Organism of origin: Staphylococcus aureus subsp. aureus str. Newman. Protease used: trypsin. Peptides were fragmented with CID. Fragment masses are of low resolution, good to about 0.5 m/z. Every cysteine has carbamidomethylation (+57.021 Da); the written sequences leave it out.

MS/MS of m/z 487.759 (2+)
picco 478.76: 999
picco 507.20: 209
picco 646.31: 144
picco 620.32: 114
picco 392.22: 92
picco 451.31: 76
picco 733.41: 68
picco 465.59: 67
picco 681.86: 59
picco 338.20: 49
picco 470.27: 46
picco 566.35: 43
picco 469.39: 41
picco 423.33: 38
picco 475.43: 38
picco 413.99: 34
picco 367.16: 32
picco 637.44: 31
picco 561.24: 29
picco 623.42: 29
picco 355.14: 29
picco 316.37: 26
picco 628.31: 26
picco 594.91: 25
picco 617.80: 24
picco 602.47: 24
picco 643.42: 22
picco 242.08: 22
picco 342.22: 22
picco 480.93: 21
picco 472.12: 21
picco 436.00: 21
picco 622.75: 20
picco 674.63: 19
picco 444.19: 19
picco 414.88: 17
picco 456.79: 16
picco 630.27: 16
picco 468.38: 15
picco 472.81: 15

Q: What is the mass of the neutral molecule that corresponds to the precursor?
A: Using (m/z − 1.00728) × 2, the mass is 973.503 Da.

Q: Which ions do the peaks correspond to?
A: [(242.08, "b2"), (338.20, "b3-NH3"), (392.22, "y3"), (451.31, "b4-NH3"), (468.38, "b4"), (478.76, "parent-H2O++"), (507.20, "y4"), (566.35, "b5-NH3"), (620.32, "y5"), (623.42, "b6-NH3"), (733.41, "y6")]

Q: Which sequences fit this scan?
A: QLLLDGCR - 98%

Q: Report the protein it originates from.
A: 2-dehydropantoate 2-reductase (panE, A0A0H3KJ19), residues 200 to 207.

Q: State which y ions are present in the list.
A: y3, y4, y5 and y6.

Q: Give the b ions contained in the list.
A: b2 and b4.